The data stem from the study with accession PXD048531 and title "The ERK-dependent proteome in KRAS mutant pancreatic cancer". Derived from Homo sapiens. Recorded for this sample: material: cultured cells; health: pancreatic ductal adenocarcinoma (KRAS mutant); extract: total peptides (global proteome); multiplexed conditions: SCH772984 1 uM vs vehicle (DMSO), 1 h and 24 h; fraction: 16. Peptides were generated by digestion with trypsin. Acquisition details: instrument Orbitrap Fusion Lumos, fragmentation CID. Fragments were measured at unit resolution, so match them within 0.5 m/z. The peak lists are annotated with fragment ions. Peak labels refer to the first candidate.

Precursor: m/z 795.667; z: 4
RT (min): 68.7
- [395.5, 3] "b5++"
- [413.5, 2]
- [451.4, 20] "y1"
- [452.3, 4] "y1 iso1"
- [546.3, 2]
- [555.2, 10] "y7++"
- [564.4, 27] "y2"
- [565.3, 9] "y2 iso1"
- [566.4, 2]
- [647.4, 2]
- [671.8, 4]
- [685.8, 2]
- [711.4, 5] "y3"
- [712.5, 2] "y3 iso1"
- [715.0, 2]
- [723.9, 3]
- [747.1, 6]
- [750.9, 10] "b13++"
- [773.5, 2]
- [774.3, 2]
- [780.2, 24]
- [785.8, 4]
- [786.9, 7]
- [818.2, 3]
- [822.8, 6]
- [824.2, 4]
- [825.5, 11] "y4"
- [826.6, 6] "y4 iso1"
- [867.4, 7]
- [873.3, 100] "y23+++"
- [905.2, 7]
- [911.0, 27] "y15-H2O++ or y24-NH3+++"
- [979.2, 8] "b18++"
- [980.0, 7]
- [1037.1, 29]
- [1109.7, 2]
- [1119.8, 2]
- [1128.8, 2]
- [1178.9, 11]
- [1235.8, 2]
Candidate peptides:
- [+304.2071]-AGEARPGPTAESASGPSEDPSVNFLK[+304.2071] [0.99]
Elemental formula: C125[13C]14H221N33[15N]4O47
Bond coverage: 9 of 25
Residues the ladder does not order: A1-E3, A4-R5, P6-A13, S14-E18, P20-V22